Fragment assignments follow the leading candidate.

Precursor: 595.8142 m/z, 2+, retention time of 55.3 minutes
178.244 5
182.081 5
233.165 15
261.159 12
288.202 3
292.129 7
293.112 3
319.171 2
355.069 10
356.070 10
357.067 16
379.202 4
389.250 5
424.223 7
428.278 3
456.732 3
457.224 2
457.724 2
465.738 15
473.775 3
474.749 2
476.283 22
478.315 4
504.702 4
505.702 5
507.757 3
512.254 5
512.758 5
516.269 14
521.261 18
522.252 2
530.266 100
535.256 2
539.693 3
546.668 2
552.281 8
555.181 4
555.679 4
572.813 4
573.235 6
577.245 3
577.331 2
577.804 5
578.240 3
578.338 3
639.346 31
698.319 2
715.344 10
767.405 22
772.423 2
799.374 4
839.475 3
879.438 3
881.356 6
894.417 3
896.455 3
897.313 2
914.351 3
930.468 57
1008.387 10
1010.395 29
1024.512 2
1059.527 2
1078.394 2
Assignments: 288.202 y2 +RL, 389.250 y3 +T, 476.283 y4 +S, 639.346 y5 +Y, 767.405 y6 +Q, 930.468 y7 +Y, 465.738 y7 2+, 261.159 b2 +FL, 424.223 b3 +Y, 552.281 b4 +Q, 715.344 b5 +Y, 1059.527 b8 +STR, 530.266 b8 2+, 456.732 y7-H2O 2+, 457.224 y7-NH3 2+, 535.256 b4-NH3, 698.319 b5-NH3, 521.261 b8-H2O 2+, 233.165 a2, 292.129 int YQ
Possible peptides:
  FLYQYSTRL (prob. 99%)
Mods: none; From protein: Derlin-1 (DERL1, Q9BUN8); Protein positions: 78-86; Species: Homo sapiens; Neutral mass: 1189.614 Da; Stretches of unproven order: F1-L2

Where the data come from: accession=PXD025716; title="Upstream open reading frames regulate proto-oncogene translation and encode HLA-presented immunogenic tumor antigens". Origin (species): Homo sapiens. Immunopeptidome study searching for HLA class I ligands derived from upstream open reading frames (uORFs) in malignant and benign tissues to find tumor-associated antigens. This deposit holds only benign CD34-enriched hematopoietic progenitor cells from five donors, each measured in 3 to 5 technical replicate injections. The sample: material: CD34-enriched hematopoietic progenitor cells from mobilized blood; clinical group: benign (no hematological malignancy); extract: HLA class I peptides (W6/32 immunoaffinity); method: nano-LC-MS/MS, Orbitrap Fusion Lumos, CID, positive. The samples were not digested with a protease. Fragmentation used: CID.